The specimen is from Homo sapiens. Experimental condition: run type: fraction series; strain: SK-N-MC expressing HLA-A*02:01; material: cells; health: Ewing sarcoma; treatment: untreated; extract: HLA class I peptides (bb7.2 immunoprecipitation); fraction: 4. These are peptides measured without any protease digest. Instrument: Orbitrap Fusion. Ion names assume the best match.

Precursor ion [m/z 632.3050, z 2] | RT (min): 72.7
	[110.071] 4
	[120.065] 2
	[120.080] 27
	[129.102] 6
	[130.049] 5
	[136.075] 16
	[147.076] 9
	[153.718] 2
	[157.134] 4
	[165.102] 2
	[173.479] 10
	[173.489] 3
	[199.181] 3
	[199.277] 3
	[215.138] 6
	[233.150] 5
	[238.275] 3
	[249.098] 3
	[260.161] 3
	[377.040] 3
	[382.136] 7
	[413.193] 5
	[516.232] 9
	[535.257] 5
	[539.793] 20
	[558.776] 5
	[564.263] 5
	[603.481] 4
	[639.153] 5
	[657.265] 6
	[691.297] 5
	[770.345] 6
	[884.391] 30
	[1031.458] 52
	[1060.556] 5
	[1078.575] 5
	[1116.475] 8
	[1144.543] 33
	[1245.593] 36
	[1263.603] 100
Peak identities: 120.065 [y1 +T], 233.150 [y2 +L], 558.776 [y9 2+], 413.193 [b3 +FQH], 657.265 [b5 +ED], 770.345 [b6 +L], 884.391 [b7 +N], 1031.458 [b8 +F], 516.232 [b8 2+], 1144.543 [b9 +L], 215.138 [y2-H2O], 564.263 [b9-NH3 2+], 1263.603 [p], 382.136 [internal-HED], 110.071 [H immonium], 120.080 [F immonium]
Top candidate: FQHEDLNFLT - 0.99
Modifications: none | Formula: C58H82N14O18 | Explained intensity: 64% | Bonds covered: 7 of 9 | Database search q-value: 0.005 | Protein's organism: Homo sapiens | Measured neutral mass: 1262.595 Da